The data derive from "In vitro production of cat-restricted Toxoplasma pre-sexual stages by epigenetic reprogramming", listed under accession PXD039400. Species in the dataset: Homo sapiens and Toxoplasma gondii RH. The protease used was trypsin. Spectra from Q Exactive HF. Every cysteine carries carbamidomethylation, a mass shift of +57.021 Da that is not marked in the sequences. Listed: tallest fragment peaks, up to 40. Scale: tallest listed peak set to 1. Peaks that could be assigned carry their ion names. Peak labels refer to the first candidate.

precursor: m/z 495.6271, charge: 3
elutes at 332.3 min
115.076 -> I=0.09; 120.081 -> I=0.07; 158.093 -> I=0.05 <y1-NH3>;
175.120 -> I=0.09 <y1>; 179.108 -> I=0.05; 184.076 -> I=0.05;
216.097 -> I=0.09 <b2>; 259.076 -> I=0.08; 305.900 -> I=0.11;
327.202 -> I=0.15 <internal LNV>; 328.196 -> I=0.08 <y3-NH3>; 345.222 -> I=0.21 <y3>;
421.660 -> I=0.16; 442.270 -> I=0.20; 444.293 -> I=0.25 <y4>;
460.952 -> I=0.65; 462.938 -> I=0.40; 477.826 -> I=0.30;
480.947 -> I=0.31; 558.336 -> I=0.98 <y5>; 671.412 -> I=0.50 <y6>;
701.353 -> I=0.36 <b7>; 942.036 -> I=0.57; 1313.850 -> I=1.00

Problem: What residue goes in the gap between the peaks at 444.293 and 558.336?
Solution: With a residue mass of 114.043, asparagine (N) matches the gap of 114.043.

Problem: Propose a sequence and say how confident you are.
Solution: {"TNVAMLAILNVIGR": "99%"}

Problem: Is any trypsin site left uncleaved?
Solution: No site was missed.

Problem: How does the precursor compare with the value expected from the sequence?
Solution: With a calculated m/z of 495.6254, the error comes to +3.4 ppm.